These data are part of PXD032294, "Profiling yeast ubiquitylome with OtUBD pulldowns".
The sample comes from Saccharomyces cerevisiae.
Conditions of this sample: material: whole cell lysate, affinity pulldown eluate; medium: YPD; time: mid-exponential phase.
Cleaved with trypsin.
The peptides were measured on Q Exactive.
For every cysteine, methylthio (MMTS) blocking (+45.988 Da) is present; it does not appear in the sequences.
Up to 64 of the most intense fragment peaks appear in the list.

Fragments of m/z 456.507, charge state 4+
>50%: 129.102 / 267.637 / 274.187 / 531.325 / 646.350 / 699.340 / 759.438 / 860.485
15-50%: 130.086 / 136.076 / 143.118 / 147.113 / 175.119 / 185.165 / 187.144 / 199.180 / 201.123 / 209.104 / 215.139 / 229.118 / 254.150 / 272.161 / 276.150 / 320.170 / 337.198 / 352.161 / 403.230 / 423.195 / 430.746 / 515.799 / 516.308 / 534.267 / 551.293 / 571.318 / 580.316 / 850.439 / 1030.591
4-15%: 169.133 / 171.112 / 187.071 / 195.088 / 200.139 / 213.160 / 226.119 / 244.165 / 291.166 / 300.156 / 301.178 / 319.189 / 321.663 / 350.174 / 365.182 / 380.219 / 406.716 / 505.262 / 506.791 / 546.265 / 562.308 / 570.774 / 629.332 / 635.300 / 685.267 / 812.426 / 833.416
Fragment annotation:
646.350 y5
274.187 y2
267.637 b5-NH3²⁺
860.485 y7
531.325 y4
759.438 y6
534.267 b5-NH3
175.119 y1
201.123 int DL-CO
515.799 y9²⁺
187.144 int LT-CO
403.230 y3
551.293 b5
320.170 b3-NH3
430.746 y7²⁺
143.118 int GL-CO
337.198 b3
580.316 y10²⁺
423.195 int AHVD
215.139 int LT
254.150 int GLT-H2O
209.104 int AH
1030.591 y9
229.118 int DL
352.161 int HVD
272.161 int GLT
850.439 b8
571.318 y10-H2O²⁺
276.150 b5²⁺
187.071 int EG
319.189 b3-H2O
833.416 b8-NH3
171.112 int GL
300.156 int LEG
629.332 y5-NH3
380.219 y6²⁺
506.791 y9-H2O²⁺
200.139 b2
Possible sequences:
* KAHVDLEGLTLDKEVR, 0.99
Molecular formula: C79H135N23O26 | Calculated monoisotopic mass: 1821.9949 Da | Intensity explained: 70% | Backbone bonds with an ion: 13 of 15 | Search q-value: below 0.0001 | Taxon: Saccharomyces cerevisiae | Measured neutral mass: 1821.999 Da